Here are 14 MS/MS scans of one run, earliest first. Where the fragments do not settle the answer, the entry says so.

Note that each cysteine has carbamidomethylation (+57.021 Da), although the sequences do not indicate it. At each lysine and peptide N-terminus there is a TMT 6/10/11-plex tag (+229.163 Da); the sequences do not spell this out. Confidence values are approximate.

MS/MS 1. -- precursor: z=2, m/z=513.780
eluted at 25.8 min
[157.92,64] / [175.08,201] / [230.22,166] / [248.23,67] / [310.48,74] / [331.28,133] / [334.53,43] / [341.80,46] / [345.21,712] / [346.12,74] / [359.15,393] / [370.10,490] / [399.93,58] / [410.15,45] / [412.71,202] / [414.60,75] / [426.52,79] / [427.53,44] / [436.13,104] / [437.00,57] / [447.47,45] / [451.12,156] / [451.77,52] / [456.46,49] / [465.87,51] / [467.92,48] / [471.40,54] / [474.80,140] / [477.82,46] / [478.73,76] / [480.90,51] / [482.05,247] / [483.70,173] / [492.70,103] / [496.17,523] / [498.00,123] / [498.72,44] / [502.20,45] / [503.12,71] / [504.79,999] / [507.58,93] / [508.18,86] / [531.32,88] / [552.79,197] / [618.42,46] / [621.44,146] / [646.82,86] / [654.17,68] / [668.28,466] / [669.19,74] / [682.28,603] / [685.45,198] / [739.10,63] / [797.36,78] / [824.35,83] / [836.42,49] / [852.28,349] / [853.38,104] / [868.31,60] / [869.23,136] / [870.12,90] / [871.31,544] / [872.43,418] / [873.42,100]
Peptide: EHGEGLR [doubtful, 35%] / none of these [leaning, 65%]
What each peak is:
175.08,y1
331.28,a1
345.21,y3
359.15,b1
370.10,b5++
496.17,b2
504.79,p-H2O++
531.32,y5
668.28,y6
669.19,y6 iso1
682.28,b4
824.35,a6
852.28,b6
853.38,b6 iso1

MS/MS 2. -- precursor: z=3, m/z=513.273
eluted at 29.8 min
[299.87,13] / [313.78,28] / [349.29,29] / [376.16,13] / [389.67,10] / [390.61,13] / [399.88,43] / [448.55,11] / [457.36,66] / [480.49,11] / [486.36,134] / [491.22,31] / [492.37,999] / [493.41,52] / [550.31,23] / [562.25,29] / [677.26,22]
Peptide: none found

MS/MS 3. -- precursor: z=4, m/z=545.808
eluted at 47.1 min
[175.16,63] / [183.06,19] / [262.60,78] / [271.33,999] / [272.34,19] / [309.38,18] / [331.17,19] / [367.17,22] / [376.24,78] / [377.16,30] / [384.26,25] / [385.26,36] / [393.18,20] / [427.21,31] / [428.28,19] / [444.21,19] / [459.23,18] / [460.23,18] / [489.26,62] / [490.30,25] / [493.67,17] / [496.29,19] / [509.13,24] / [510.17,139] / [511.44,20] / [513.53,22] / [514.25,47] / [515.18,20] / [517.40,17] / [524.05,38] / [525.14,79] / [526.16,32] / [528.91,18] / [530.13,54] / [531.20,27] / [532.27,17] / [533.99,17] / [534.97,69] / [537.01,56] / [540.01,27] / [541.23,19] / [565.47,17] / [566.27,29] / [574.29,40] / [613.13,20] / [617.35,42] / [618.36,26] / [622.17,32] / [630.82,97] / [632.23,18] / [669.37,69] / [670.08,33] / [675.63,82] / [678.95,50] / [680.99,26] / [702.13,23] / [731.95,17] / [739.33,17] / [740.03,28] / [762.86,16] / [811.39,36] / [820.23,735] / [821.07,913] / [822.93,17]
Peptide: GATATATATRPGAPADPIRR [fairly confident, 95%]
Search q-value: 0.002
What each peak is:
175.16,y1
271.33,y4++
678.95,b13++
740.03,y14++
820.23,b16++

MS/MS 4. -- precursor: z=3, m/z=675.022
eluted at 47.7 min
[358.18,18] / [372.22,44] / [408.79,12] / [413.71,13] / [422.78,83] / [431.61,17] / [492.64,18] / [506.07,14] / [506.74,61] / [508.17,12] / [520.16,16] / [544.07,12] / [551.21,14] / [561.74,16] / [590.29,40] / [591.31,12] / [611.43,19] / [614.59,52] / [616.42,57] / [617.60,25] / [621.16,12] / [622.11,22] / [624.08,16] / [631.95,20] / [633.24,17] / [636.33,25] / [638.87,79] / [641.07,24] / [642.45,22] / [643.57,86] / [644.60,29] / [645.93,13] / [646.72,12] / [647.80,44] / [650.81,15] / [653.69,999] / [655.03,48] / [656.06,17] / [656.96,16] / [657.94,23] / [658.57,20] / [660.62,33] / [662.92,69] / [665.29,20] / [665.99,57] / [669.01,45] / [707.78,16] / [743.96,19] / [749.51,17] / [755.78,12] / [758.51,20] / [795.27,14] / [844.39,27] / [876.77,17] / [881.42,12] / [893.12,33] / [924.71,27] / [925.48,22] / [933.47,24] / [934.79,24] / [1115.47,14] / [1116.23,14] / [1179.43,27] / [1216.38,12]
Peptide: KGVTPASEDATAM[Oxidation]DR [leaning, 75%] / none of these [doubtful, 25%]
What each peak is:
422.78,b4++
590.29,y11++
616.42,a2
641.07,y12++
1179.43,y11

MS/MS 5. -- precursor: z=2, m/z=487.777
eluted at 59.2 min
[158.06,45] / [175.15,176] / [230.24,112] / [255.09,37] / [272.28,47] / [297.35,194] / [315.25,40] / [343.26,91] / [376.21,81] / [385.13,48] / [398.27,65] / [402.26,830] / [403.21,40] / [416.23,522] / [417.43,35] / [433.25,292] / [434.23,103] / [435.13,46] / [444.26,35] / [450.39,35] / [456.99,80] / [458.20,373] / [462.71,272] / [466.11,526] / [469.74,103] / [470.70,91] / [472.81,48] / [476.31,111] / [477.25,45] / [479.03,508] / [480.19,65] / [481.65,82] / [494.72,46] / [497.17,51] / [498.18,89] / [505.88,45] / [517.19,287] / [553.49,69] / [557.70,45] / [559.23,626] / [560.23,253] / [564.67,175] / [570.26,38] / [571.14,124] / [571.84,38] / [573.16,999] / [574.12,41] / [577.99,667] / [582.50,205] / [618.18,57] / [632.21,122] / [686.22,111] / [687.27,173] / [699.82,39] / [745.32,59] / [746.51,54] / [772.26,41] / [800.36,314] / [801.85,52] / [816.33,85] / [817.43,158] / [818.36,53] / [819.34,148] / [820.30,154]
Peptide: unknown

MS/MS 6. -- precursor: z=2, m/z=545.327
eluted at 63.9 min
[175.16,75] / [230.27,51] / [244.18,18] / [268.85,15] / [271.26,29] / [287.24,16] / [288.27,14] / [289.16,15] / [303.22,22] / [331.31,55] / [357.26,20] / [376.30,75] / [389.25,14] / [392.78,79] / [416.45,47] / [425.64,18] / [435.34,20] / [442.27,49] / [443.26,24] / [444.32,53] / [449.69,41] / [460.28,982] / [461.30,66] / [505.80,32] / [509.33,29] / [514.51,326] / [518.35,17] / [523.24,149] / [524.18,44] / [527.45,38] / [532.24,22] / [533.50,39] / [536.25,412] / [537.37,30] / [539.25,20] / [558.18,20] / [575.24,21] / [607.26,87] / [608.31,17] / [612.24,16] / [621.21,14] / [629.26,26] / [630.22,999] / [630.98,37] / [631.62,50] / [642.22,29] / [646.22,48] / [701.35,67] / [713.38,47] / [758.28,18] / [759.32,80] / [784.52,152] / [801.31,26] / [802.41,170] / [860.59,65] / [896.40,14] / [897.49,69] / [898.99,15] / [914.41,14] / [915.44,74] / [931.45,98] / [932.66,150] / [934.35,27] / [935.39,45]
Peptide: TIADATIR [confident, 98%]
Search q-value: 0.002
What each peak is:
175.16,y1
303.22,a1
331.31,b1
389.25,y3
442.27,y4-H2O
444.32,b2
460.28,y4
461.30,y4 iso1
536.25,p-H2O++
575.24,y5
629.26,y6-NH3
630.22,b4
646.22,y6
701.35,b5
759.32,y7
784.52,b6-H2O
802.41,b6
897.49,b7-H2O
915.44,b7

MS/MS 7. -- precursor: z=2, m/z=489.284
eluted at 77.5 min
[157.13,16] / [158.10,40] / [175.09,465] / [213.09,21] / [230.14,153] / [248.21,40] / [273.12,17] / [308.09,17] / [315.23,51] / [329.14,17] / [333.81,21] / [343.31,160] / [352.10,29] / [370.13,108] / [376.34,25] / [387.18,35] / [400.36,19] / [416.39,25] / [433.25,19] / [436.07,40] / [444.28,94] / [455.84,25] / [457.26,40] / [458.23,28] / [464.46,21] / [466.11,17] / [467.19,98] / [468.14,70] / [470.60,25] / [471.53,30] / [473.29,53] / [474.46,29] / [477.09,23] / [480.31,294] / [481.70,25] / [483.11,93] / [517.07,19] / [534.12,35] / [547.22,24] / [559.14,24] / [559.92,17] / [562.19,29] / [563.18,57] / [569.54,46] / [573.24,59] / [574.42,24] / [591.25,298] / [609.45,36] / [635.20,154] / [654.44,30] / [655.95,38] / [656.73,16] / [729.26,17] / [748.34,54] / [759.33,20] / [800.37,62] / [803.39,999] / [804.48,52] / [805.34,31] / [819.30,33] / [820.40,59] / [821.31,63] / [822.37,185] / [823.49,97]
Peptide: not identified

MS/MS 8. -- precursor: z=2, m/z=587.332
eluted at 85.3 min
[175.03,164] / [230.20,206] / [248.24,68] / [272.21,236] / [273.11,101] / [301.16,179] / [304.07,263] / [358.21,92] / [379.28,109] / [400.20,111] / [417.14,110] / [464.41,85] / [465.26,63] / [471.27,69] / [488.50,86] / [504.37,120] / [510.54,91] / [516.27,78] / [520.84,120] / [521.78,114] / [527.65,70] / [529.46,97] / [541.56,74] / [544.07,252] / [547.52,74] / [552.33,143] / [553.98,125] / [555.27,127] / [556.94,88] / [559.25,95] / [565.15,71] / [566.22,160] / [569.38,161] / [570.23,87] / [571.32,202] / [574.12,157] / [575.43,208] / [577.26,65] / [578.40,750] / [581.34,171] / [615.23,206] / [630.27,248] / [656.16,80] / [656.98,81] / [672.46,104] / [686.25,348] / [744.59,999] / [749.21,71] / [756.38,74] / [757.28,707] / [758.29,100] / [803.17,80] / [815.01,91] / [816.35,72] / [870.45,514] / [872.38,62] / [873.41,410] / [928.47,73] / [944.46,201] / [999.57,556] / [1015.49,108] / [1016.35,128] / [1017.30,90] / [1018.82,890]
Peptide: GQRDALER [tentative, 45%] / none of these [tentative, 55%]
What each peak is:
175.03,y1
304.07,y2
379.28,b5++
417.14,y3
471.27,y4-NH3
571.32,b3
578.40,p-H2O++
686.25,b4
757.28,b5
758.29,b5 iso1
870.45,b6
999.57,b7

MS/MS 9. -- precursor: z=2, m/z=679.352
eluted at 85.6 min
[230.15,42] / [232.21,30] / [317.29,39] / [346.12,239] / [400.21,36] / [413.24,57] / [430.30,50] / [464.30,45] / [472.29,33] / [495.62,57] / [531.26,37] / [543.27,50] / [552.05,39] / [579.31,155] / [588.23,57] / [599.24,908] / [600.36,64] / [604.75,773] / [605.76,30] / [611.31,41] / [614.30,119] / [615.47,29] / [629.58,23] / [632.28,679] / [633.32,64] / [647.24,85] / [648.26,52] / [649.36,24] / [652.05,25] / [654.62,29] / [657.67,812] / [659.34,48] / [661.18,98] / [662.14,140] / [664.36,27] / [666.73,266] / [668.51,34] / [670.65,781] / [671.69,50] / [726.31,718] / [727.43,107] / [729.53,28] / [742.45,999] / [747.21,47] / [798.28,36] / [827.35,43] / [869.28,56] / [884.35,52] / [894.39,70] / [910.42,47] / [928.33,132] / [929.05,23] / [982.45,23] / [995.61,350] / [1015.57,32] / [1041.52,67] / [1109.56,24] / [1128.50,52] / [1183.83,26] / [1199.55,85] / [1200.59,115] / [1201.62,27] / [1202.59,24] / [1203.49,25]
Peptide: AYFDIESAGR [tentative, 50%] / none of these [tentative, 50%]
What each peak is:
232.21,y2
464.30,b2
611.31,b3
614.30,y6-H2O
615.47,y6-H2O iso1
632.28,y6
633.32,y6 iso1
670.65,p-H2O++
726.31,b4
727.43,b4 iso1
747.21,y7
894.39,y8

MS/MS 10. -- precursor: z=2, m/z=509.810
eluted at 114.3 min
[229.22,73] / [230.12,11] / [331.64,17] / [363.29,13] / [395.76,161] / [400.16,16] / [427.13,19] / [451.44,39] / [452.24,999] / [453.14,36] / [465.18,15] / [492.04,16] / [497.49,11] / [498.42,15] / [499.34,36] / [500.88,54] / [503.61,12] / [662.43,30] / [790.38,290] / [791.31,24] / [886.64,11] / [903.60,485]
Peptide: AVVYQLP [fairly confident, 95%]
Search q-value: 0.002
What each peak is:
229.22,y2
499.34,b3
500.88,p-H2O++
662.43,b4
790.38,b5
791.31,b5 iso1
903.60,b6

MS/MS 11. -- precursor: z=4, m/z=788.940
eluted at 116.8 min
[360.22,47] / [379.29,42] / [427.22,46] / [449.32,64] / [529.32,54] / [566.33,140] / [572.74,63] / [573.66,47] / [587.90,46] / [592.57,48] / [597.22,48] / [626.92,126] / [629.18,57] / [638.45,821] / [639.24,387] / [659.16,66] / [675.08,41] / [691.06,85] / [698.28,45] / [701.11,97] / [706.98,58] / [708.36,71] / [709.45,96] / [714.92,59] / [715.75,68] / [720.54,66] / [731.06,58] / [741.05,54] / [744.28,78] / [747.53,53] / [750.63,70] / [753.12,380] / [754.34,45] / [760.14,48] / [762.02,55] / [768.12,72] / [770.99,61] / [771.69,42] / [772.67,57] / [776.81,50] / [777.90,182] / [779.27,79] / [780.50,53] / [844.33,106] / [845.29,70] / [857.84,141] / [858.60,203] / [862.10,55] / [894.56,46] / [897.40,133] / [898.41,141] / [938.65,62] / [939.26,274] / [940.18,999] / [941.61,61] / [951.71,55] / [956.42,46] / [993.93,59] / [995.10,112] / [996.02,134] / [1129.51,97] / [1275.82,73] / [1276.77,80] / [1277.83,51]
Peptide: none found

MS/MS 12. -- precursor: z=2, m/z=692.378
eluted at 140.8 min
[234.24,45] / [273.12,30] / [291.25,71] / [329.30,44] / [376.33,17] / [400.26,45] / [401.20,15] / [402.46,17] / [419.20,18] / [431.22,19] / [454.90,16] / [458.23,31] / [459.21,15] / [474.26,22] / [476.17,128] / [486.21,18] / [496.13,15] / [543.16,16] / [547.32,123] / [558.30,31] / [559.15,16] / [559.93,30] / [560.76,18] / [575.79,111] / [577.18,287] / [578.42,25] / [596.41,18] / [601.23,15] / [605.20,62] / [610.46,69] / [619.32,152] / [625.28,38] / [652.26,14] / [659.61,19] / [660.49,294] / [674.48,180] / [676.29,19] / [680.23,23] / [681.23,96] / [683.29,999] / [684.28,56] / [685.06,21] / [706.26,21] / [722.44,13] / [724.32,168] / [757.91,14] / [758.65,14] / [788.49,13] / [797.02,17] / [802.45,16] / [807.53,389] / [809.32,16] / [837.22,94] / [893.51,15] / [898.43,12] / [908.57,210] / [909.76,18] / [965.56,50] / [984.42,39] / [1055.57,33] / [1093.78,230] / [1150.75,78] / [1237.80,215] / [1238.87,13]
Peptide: no peptide assigned

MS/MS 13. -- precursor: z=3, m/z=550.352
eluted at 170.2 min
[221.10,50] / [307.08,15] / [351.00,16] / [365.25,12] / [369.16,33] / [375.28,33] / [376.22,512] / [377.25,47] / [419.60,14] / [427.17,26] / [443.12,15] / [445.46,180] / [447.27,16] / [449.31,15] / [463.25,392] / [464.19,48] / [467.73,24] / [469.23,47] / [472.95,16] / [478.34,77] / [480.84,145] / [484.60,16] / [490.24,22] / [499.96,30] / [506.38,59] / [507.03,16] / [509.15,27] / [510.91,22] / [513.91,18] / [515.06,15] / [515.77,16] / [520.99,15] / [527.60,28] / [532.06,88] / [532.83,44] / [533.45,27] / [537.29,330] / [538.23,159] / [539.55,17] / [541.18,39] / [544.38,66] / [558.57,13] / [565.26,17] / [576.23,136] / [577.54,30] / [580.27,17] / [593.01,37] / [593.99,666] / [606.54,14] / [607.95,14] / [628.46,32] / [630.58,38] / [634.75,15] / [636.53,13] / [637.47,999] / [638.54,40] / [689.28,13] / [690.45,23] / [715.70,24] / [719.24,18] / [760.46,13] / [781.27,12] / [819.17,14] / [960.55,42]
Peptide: FAASLVAALLSK [confident, 99%]
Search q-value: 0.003
What each peak is:
376.22,y1
445.46,b7++
463.25,y2
464.19,y2 iso1
480.84,b8++
537.29,b9++
576.23,y3
593.99,b10++
637.47,b11++
960.55,b8

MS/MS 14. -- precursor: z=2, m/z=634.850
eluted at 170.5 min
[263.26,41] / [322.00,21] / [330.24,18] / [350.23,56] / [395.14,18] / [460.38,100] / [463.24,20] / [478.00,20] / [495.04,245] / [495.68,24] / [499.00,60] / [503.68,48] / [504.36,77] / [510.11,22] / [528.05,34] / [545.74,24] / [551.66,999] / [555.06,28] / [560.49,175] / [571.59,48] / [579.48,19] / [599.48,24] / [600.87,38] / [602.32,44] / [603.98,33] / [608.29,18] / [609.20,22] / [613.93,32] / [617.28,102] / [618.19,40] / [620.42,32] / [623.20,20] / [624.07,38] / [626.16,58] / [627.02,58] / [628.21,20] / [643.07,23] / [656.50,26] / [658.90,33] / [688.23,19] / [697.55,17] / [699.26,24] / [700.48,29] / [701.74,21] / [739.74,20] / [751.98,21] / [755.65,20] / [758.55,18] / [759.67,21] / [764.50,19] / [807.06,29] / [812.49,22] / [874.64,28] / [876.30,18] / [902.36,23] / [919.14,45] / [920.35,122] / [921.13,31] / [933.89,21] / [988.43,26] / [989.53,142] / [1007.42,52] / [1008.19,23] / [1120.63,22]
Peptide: not identified

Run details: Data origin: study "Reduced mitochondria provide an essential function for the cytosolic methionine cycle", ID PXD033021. Taxon: Paratrimastix pyriformis. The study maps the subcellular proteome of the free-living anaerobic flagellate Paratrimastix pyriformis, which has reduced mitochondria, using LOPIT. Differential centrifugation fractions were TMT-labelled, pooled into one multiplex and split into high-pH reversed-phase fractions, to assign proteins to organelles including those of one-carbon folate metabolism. Recorded for this sample: material: cells; tmt channels: differential centrifugation subcellular fractions (LOPIT). Digestion was done with trypsin. The instrument in this experiment was Orbitrap Fusion; ions were fragmented by CID. Fragment tolerance: 0.5 m/z.